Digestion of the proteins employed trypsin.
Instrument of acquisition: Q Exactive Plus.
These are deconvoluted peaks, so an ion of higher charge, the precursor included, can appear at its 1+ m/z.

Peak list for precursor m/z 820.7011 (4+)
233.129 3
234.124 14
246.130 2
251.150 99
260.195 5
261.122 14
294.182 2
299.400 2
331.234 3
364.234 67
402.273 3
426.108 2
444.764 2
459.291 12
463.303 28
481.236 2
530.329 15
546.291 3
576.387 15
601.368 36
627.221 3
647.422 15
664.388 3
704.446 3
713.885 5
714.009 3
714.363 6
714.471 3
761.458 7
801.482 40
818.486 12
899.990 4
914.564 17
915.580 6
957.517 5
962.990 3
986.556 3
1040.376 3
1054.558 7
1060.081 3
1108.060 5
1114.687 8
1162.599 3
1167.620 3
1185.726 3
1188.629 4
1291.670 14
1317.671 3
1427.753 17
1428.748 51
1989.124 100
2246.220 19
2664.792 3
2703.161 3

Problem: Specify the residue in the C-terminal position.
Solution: It is lysine (K).

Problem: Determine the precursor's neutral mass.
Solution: 3278.775 Da, found by subtracting 1.00728 from the m/z and multiplying the difference by 4.

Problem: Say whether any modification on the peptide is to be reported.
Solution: Nope.

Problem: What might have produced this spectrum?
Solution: LHLVLAGNSEGAEPNADRLHASILSLAAGAALK (confidence 0.99)

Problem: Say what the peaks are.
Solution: y20 = 1989.124, b2 = 251.150, b3 = 364.234, y9 = 801.482, y7 = 601.368, b4 = 463.303, y23 = 2246.220, y10 = 914.564, b5 = 576.387, y6 = 530.329, b6 = 647.422, b13 = 1291.670, b8 = 818.486, y5 = 459.291, y12 = 1114.687, y2 = 260.195, b7 = 704.446, y20-NH3 2+ = 986.556, y3 = 331.234, y13 = 1185.726, y4 = 402.273, b11 2+ = 546.291

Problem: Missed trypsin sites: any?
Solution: 1 missed: after R18.

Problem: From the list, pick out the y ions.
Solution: y2, y3, y4, y5, y6, y7, y9, y10, y12, y13, y20 and y23.